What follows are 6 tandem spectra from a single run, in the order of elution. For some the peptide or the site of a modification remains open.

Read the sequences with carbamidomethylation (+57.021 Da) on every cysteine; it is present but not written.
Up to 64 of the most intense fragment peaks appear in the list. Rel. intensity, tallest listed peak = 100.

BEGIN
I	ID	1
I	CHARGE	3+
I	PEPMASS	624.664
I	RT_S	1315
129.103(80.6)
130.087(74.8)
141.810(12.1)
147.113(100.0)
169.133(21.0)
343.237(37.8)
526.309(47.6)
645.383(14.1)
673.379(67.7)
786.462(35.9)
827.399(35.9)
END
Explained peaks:
mz,ion
147.113,y1 +K
526.309,b4
673.379,b5 +F
786.462,b6 +L
129.103,y1-H2O
130.087,y1-NH3
645.383,a5
Candidate: RIQQFLSQNTYM(ox)AKK (90%)
PTMs: oxidation on M12 | Calculated mass: 1870.9724 Da

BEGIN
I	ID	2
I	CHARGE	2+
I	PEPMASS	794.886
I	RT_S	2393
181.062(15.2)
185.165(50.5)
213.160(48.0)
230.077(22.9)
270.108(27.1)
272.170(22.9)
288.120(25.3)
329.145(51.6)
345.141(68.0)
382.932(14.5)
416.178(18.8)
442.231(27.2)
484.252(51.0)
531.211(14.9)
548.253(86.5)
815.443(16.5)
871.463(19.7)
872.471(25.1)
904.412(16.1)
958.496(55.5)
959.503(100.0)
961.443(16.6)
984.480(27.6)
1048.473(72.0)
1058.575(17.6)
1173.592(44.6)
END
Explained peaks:
mz,ion
548.253,y4
904.412,y8
961.443,y9 +G
1048.473,y10 +S
213.160,b2 +IV
442.231,b4 +ND
484.252,y4-CH4SO
984.480,y10-CH4SO
185.165,a2
329.145,int(VND)
416.178,int(NDVS)
Candidate: IVNDVSGGLADPEM(ox)R (90%)
PTMs: oxidation on M14 | Calculated mass: 1587.7563 Da

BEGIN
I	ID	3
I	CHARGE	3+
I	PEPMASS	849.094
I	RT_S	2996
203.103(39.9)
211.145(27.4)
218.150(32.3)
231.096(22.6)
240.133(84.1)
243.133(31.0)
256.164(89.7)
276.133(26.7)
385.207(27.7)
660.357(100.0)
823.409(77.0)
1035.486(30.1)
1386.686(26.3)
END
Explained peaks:
mz,ion
218.150,y2 +AK
1386.686,y12
256.164,b3 +AAL
385.207,b4 +E
Candidate: AALEKFQELEPDENPRAELM(ox)AK (60%)

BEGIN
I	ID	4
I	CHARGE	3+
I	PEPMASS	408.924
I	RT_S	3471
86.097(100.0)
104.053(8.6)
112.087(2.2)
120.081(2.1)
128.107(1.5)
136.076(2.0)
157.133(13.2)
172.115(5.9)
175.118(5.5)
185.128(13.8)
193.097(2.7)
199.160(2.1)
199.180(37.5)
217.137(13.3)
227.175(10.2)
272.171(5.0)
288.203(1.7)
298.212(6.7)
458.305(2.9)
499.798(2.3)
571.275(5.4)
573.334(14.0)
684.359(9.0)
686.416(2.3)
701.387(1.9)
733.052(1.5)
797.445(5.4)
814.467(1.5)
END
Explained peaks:
mz,ion
175.118,y1 +R
272.171,y2 +P
701.387,y5 +ICR
814.467,y6 +L
499.798,y8²⁺ +AL
227.175,b2 +LL
298.212,b3 +A
571.275,y4-NH3
684.359,y5-NH3
797.445,y6-NH3
199.180,a2
157.133,int(LA-CO)
185.128,int(LA)
86.097,immonium L/I
112.087,immonium R-NH3
Candidate: LLALLICRPR (99%)
PTMs: only the fixed ones | Calculated mass: 1223.7536 Da

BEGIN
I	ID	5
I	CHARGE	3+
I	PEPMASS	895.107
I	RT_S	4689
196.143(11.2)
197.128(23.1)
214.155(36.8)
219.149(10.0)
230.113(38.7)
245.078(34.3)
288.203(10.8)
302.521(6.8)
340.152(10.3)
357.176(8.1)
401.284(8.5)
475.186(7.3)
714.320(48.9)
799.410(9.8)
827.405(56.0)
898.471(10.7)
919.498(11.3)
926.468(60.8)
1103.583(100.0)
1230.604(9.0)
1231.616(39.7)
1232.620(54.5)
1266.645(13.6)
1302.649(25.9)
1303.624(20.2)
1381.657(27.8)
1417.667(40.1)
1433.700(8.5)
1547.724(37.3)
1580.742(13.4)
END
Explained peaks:
mz,ion
919.498,y8
1103.583,y10 +PS
1266.645,y11 +Y
714.320,b6
827.405,b7 +I
926.468,b8 +V
1302.649,b11 +TQF
1417.667,b12 +D
1580.742,b13 +Y
799.410,a7
230.113,int(TQ)
Candidate: REQDGQIVTQFDYPSCESLGLIK (90%)
PTMs: only the fixed ones | Calculated mass: 2682.2959 Da

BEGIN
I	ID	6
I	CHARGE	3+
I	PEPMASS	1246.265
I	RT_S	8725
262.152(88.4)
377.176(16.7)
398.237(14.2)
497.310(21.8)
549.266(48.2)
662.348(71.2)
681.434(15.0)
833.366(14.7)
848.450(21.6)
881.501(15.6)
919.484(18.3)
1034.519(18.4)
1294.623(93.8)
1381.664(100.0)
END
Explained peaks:
mz,ion
262.152,y2 +SR
377.176,y3 +D
549.266,y5 +TA
662.348,y6 +L
848.450,y8 +SV
919.484,y9 +A
1034.519,y10 +D
1294.623,y12 +PY
1381.664,y13 +S
497.310,b6
681.434,b8 +LA
881.501,b10 +EA
Candidate: ALVAAALAEAEGMITDLDVDGDDVSPYDASVLTADSR (90%)
PTMs: none | Calculated mass: 3735.7673 Da

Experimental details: The biological source of the sample is Microbacterium sp. Experimental condition: strain: HG3. Protease: trypsin. Instrument for these spectra: Q Exactive HF.